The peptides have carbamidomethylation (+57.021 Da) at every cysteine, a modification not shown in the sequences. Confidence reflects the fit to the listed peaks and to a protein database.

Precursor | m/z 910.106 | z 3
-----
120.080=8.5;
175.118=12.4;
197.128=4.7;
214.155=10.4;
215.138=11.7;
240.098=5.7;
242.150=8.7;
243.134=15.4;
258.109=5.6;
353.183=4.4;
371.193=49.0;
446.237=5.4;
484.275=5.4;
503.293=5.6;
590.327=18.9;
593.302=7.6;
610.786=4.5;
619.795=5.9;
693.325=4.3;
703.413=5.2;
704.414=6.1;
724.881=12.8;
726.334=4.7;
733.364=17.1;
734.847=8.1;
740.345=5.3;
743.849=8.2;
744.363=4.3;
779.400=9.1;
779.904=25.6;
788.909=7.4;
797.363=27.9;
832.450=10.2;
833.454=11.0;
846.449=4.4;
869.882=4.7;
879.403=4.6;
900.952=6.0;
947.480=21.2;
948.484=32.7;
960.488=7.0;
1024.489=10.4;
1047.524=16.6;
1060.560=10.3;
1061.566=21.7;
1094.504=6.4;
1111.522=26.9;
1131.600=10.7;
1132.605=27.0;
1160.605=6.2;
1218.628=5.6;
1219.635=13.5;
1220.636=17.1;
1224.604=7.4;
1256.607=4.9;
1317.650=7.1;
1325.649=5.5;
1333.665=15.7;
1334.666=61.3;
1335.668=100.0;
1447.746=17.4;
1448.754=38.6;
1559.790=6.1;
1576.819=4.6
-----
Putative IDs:
1. QLQPHEYTTGTFTLSNLGM[Oxidation]FGVDR, probability 99%
Chemical formula: C120H182N32O39S
Calculated monoisotopic mass: 2727.2963 Da
Cleavages seen: 11 of 23
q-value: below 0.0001
Protein match: Dihydrolipoamide acetyltransferase component of pyruvate dehydrogenase complex (KIW84_065047, A0A9D5A927)
Taxon: Pisum sativum
Fragment ions: imm(F) (120.080) | y_1 (175.118) | a_2 (214.155) | b_2 (242.150) | b_3-NH3 (353.183) | y_4 (446.237) | y_5 (593.302) | b_11-H2O(2+) (619.795) | b_12-H2O(2+) (693.325) | b_6 (733.364) | y_6 (740.345) | b_13-H2O(2+) (743.849) | y_7 (797.363) | y_8-CH4SO (846.449) | b_7-NH3 (879.403) | y_9-CH4SO (960.488) | y_9 (1024.489) | y_10-CH4SO (1047.524) | y_10-NH3 (1094.504) | y_10 (1111.522) | y_11-CH4SO (1160.605) | y_11 (1224.604) | y_12 (1325.649)

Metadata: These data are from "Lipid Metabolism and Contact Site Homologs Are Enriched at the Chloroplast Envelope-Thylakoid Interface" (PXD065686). Sample species: Lathyrus oleraceus. Sample details: material: chloroplast membrane fraction; extract: sucrose gradient membrane fraction, in-gel tryptic digest. Enzyme: trypsin. Measurements were performed with Orbitrap Eclipse as the instrument.